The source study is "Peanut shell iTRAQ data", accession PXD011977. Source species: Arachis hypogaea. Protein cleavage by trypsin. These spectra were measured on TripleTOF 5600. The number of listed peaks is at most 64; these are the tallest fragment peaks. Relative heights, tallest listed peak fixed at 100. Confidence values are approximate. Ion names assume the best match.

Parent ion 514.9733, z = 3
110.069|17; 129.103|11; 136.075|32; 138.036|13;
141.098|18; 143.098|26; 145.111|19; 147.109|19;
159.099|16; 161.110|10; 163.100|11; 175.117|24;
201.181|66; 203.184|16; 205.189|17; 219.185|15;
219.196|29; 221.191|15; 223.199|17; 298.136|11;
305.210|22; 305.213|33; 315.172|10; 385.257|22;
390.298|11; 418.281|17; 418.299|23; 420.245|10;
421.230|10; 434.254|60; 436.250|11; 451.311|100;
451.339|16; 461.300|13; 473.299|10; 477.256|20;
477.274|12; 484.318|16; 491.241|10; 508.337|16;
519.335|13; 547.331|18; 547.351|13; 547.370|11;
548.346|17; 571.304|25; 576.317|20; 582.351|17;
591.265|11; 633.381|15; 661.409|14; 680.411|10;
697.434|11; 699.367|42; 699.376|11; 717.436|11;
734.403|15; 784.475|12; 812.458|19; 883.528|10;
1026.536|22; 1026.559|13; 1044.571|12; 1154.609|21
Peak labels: 175.117 y1 | 305.210 cleaved tag | 385.257 y3 | 434.254 b1 | 484.318 y4 | 519.335 a2 | 547.331 b2 | 680.411 y6-NH3 | 697.434 y6 | 717.436 b4
Best hit: (+304.21)-EILGENVVPLR
Estimated probability: 99%
Protein: Arf-GAP domain-containing protein (Ahy_A05g023106, A0A445D2X9); Protein positions: 240-250; Taxon: Arachis hypogaea; Precursor neutral mass: 1541.898 Da